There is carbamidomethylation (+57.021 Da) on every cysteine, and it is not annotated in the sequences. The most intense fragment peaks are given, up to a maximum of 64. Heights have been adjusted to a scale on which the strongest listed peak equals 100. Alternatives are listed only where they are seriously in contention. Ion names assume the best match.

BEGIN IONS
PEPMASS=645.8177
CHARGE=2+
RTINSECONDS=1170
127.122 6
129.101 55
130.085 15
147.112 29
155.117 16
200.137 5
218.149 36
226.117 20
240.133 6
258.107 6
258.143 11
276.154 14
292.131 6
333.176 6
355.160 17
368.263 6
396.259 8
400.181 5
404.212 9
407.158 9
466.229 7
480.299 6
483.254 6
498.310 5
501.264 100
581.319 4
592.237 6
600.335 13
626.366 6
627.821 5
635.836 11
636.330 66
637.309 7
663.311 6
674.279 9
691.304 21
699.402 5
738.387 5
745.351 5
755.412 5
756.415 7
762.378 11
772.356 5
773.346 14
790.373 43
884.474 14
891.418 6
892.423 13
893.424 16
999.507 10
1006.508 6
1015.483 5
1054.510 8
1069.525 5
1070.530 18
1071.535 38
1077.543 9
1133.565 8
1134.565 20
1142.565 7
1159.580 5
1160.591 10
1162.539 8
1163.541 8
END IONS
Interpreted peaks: 129.101 (y1-H2O), 147.112 (y1), 130.085 (y1-NH3), 276.154 (y2), 258.143 (y2-H2O), 999.507 (y8), 1163.541 (y9 iso1), 1162.539 (y9), 637.309 (precursor-NH3++), 292.131 (b2), 1015.483 (b8)
Candidate: KM[Dioxidation]LYNAVYEK [weak, 40%]

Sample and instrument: Origin (species): Flavobacterium johnsoniae UW101. Experimental condition: strain: UW101; material: soluble fraction; extract: SDS-PAGE gel bands, trypsin digest. Proteolysis was carried out with trypsin. The instrument was Orbitrap Fusion Lumos.